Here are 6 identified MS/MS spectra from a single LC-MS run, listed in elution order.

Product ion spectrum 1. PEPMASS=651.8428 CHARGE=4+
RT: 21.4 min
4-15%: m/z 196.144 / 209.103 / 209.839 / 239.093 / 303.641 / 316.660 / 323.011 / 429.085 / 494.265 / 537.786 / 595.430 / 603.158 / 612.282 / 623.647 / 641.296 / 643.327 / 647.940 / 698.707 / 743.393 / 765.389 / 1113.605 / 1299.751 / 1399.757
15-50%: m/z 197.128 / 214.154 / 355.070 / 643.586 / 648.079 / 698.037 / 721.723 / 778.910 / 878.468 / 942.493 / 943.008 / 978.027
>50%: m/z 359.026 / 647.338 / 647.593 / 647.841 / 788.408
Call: QLAEAHAQAKAQAEREAKELQQR (confidence 0.90)
Species: Homo sapiens
Peak identities:
209.10: AH internal
214.15: a2
316.66: b6-H2O 2+
647.34: p-H2O 4+
647.59: p-NH3 4+
647.84: p-NH3 4+ iso1
698.04: y18 3+
721.72: y19 3+
743.39: y12 2+
778.91: y13 2+
788.41: y21 3+
878.47: y15 2+
942.49: y16 2+
978.03: y17 2+

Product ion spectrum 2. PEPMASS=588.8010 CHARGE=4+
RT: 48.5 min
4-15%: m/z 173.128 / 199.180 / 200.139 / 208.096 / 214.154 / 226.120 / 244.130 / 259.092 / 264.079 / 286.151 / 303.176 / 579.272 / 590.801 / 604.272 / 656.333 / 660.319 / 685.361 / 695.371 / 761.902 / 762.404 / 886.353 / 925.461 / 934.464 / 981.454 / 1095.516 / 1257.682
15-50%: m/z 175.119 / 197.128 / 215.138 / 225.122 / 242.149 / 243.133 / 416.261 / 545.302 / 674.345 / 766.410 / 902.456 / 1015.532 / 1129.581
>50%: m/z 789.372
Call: LQLEETDHQKNLLDEELQR at M+1 (confidence 0.90)
Species: Homo sapiens
Peak identities:
175.12: y1
214.15: a2
215.14: LE-CO internal
225.12: b2-NH3
242.15: b2
243.13: LE internal
259.09: EE internal
286.15: y2-NH3
303.18: y2
416.26: y3
545.30: y4
656.33: y5-H2O
660.32: b11-NH3 2+
674.35: y5
761.90: y12 2+
762.40: y12 2+ iso1
789.37: y6
902.46: y7
925.46: y15-H2O 2+
934.46: y15 2+
1015.53: y8
1129.58: y9
1257.68: y10

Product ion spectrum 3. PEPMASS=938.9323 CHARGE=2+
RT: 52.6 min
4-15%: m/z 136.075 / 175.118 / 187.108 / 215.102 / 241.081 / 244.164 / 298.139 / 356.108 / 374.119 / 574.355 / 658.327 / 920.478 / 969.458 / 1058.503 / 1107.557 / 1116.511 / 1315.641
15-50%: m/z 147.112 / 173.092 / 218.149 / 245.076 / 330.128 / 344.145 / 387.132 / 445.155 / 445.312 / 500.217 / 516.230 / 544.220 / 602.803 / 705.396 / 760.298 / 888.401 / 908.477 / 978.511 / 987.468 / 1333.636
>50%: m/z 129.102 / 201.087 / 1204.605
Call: AEEDVEPEC(cam)IMEKVAK (confidence 0.99)
Species: Homo sapiens
Peak identities:
129.10: y1-H2O
147.11: y1
173.09: a2
187.11: DV-CO internal
201.09: b2
215.10: DV internal
218.15: y2
245.08: ED internal
330.13: b3
344.15: EDV internal
356.11: EED-H2O internal
374.12: EED internal
387.13: PEC(cam) internal
445.16: b4
445.31: y4
500.22: PEC(cam)I internal
516.23: a5
544.22: b5
574.36: y5
602.80: y10 2+
658.33: y11-H2O 2+
705.40: y6
760.30: PEC(cam)IME internal
978.51: y8
1107.56: y9
1204.61: y10
1315.64: y11-H2O
1333.64: y11

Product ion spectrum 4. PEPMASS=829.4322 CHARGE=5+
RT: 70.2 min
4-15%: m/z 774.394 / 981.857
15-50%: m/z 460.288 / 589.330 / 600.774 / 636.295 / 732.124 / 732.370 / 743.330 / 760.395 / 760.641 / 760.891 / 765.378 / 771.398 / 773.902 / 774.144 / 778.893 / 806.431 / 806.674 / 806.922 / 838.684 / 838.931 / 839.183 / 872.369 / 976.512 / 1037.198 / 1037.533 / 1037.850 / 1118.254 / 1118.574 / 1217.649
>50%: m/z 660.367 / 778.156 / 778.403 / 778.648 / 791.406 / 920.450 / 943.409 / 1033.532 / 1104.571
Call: ERQEAEEAKEALLQASRDQKKTQEQLALEMAELTAR at M+1 (confidence 0.85); or none of these (confidence 0.15)
Species: Homo sapiens
Peak identities:
460.29: y4
589.33: y5
600.77: b10 2+
636.30: b11 2+
660.37: y6
743.33: b6
791.41: y7
872.37: b7
920.45: y8
943.41: b8
1033.53: y9
1037.20: b27 3+
1037.53: b27 3+ iso1
1104.57: y10
1217.65: y11

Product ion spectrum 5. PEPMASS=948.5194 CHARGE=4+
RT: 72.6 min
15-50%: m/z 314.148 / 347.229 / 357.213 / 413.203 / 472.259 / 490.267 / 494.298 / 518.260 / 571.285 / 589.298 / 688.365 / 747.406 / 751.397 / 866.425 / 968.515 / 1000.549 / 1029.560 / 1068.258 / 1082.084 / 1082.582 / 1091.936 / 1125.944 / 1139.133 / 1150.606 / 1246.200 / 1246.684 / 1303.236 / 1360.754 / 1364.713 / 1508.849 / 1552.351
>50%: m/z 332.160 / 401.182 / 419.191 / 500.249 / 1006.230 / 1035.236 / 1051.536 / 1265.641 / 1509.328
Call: SPFSVAVSPSLDLSKIKVSGLGEKVDVGKDQEFTVK (confidence 0.99)
Species: Homo sapiens
Peak identities:
314.15: b3-H2O
332.16: b3
347.23: y3
357.21: EKV internal
401.18: b4-H2O
413.20: PSLD internal
419.19: b4
490.27: a5
494.30: y4
500.25: b5-H2O
518.26: b5
571.29: b6-H2O
589.30: b6
688.37: b7
751.40: y6
866.43: y7
968.52: y18 2+
1000.55: b20 2+
1006.23: y28 3+
1035.24: y29 3+
1051.54: y9
1068.26: y30 3+
1082.08: y20 2+
1082.58: y20 2+ iso1
1091.94: y31 3+
1150.61: y10
1246.20: y23 2+
1265.64: y11
1364.71: y12
1508.85: y28 2+
1552.35: y29 2+

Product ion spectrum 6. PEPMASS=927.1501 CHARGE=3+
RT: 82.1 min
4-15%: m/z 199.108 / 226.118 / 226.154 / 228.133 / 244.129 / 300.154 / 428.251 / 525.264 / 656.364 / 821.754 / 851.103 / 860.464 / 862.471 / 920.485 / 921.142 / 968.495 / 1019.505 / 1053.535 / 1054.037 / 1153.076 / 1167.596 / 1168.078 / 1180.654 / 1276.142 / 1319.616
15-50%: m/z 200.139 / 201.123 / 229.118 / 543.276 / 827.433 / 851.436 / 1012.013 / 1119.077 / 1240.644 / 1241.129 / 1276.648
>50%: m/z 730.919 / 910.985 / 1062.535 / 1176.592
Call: DLAKDITSDTSGDFRNALLSLAKGDR (confidence 0.90)
Species: Homo sapiens
Peak identities:
200.14: AK internal
201.12: a2
229.12: b2
244.13: KD internal
300.15: b3
428.25: b4
525.26: b5-H2O
543.28: b5
656.36: b6
730.92: y13 2+
827.43: y23 3+
851.10: y24 3+
851.44: y24 3+ iso1
860.46: y16 2+
910.99: y17 2+
921.14: p-H2O 3+
968.50: y18 2+
1012.01: y19 2+
1053.54: y20-H2O 2+
1054.04: y20-H2O 2+ iso1
1062.54: y20 2+
1119.08: y21 2+
1153.08: b22 2+
1167.60: y22-H2O 2+
1168.08: y22-NH3 2+
1176.59: y22 2+
1240.64: y23 2+
1276.14: y24 2+
1276.65: y24 2+ iso1

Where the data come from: This sample is of Homo sapiens origin. Experimental condition: clinical group: rheumatoid arthritis; material: CD14+ monocytes; method: LC-MS/MS Q Exactive. For digestion, trypsin was used. Note that fragmentation was by HCD.